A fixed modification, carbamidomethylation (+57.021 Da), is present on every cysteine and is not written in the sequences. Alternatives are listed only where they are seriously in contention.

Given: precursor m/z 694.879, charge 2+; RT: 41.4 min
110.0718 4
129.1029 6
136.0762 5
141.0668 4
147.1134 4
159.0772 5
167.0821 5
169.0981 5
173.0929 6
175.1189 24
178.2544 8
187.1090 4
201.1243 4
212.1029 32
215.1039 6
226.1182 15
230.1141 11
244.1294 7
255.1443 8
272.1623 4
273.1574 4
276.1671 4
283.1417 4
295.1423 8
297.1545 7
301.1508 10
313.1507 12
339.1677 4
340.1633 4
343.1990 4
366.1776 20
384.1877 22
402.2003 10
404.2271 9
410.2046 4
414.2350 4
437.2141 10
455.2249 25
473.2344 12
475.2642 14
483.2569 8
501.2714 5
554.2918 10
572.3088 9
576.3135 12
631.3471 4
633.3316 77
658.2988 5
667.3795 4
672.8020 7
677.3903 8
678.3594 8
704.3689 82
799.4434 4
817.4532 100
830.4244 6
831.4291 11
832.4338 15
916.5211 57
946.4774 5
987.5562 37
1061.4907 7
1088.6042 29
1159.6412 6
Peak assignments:
175.1189  y1 +R
276.1671  y2 +T
404.2271  y4 +GA
475.2642  y5 +A
576.3135  y6 +T
633.3316  y7 +G
704.3689  y8 +A
817.4532  y9 +L
916.5211  y10 +V
987.5562  y11 +A
1088.6042  y12 +T
1159.6412  y13 +A
159.0772  b2 +AS
230.1141  b3 +A
301.1508  b4 +A
402.2003  b5 +T
473.2344  b6 +A
572.3088  b7 +V
799.4434  y9-H2O
141.0668  b2-H2O
212.1029  b3-H2O
283.1417  b4-H2O
384.1877  b5-H2O
455.2249  b6-H2O
554.2918  b7-H2O
667.3795  b8-H2O
273.1574  a4
173.0929  internal AT
226.1182  internal AAT-H2O
244.1294  internal AAT
272.1623  internal TAV
343.1990  internal ATAV
Top hit: ASAATAVLAGTAGATR, 0.99
Calculated monoisotopic mass: 1387.7419 Da
Share of listed intensity explained: 75%
Observed mass: 1387.743 Da
Order not shown by the fragments: A1-S2, G13-A14

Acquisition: The biological source of the sample is Moorella thermoacetica ATCC 39073. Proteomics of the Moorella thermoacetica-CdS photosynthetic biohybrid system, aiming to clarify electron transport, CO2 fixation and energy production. Recorded for this sample: strain: ATCC 39073. Cleaved with trypsin. Spectra from Orbitrap Fusion Lumos, fragmentation method HCD.